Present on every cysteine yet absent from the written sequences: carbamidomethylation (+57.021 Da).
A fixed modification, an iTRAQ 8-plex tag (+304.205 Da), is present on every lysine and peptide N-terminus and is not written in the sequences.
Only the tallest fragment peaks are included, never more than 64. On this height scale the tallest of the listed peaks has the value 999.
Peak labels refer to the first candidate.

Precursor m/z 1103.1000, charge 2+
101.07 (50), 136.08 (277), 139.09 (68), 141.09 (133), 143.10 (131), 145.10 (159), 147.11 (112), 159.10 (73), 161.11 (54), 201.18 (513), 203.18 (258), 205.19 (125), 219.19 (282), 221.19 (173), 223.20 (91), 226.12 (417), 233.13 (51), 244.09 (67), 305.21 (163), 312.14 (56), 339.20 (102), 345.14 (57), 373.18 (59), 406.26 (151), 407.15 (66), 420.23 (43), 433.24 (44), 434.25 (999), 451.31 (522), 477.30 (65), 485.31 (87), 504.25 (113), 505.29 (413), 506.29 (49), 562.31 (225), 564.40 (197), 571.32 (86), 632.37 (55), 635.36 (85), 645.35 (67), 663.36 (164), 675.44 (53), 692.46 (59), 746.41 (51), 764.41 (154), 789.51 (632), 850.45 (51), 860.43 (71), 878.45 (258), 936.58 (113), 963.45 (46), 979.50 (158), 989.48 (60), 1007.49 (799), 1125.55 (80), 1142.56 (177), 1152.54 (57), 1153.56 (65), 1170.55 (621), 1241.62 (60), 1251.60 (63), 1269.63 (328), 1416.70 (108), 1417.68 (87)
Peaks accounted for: 451.31 [y1], 564.40 [y2], 692.46 [y3], 789.51 [y4], 936.58 [y5], 434.25 [b1], 505.29 [b2], 562.31 [b3], 663.36 [b4], 764.41 [b5], 878.45 [b6], 1007.49 [b7], 1170.55 [b8], 1269.63 [b9], 1416.70 [b10], 675.44 [y3-NH3], 645.35 [b4-H2O], 860.43 [b6-H2O], 989.48 [b7-H2O], 1152.54 [b8-H2O], 1251.60 [b9-H2O], 406.26 [a1], 477.30 [a2], 635.36 [a4], 979.50 [a7], 1142.56 [a8], 1241.62 [a9], 226.12 [int. PQ], 244.09 [int. NE], 339.20 [int. PQI], 345.14 [int. TNE], 373.18 [int. FPQ], 407.15 [int. NEY], 101.07 [imm(Q)], 136.08 [imm(Y)]
Suggested sequence: EAGTTNEYVFPQIK (near certain)
Mods: only the fixed ones
Mass error: -3.8 ppm
Intensity explained: 70%
Bond coverage: 13 of 13
Species: Phaeodactylum tricornutum
Precursor neutral mass: 2204.185 Da
Order not shown by the fragments: none

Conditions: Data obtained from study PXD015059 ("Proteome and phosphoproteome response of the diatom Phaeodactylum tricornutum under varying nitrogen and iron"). Sampled organism(s): Phaeodactylum tricornutum. The sample: material: cells. Digestion was done with trypsin. Spectrometer: LTQ Orbitrap Velos.